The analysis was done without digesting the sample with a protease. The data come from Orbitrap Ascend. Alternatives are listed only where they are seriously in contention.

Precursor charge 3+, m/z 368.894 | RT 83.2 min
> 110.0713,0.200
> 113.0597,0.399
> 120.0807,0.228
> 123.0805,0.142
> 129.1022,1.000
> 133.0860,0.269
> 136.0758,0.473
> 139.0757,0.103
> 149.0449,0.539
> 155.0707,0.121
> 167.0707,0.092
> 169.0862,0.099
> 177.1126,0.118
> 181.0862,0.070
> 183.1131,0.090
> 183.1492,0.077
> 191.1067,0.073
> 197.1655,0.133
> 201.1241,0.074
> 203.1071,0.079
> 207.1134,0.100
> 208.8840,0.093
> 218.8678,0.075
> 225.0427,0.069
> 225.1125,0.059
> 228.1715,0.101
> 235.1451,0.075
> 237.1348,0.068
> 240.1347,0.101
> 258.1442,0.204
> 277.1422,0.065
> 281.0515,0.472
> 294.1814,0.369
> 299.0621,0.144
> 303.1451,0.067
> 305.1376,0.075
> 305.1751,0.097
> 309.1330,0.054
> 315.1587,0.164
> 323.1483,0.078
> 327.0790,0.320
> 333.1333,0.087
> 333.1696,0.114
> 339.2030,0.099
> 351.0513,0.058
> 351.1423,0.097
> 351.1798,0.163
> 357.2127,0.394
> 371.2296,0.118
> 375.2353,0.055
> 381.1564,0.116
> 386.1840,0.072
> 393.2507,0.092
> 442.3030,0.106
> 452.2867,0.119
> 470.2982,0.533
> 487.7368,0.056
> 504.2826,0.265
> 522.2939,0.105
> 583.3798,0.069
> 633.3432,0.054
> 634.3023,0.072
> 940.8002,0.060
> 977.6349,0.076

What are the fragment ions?
immonium F: 120.0807
b2-18: 240.1347
b2: 258.1442
y2: 294.1814
b3-18: 339.2030
b3: 357.2127
y3: 393.2507
a4: 442.3030
b4-18: 452.2867
b4: 470.2982
y4-18: 504.2826
y4: 522.2939
b5: 583.3798

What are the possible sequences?
KEVLLEVKF (prob. 99%)

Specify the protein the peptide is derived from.
Beta-2-syntrophin (SNTB2, Q13425), residues 188 to 196.

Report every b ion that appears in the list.
b2, b3, b4 and b5.

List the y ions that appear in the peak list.
y2, y3 and y4.